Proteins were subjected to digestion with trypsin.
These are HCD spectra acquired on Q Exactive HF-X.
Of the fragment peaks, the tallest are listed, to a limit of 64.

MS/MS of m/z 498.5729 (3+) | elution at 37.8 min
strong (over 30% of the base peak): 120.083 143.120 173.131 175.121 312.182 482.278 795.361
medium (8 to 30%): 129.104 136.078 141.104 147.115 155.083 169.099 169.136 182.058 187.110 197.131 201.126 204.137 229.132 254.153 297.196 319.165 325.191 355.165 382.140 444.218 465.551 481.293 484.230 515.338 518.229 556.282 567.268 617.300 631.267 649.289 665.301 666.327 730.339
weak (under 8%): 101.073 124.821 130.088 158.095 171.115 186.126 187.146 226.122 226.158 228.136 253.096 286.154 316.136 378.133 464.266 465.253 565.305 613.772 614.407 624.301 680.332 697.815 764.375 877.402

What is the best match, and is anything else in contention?
VPAGEYFVM[Oxidation]GDHR (99%)

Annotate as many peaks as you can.
120.083 is imm(F), 136.078 is imm(Y), 158.095 is y1-NH3, 169.136 is a2, 175.121 is y1, 197.131 is b2, 226.122 is int(PAG), 297.196 is a4, 312.182 is y2, 316.136 is y5++, 325.191 is b4, 355.165 is int(PAGE), 465.551 is y12+++, 484.230 is y4, 518.229 is int(PAGEY), 567.268 is y5-CH4SO, 613.772 is y10++, 617.300 is b6, 631.267 is y5, 649.289 is y11++, 665.301 is int(PAGEYF), 697.815 is y12++, 730.339 is y6, 764.375 is b7, 877.402 is y7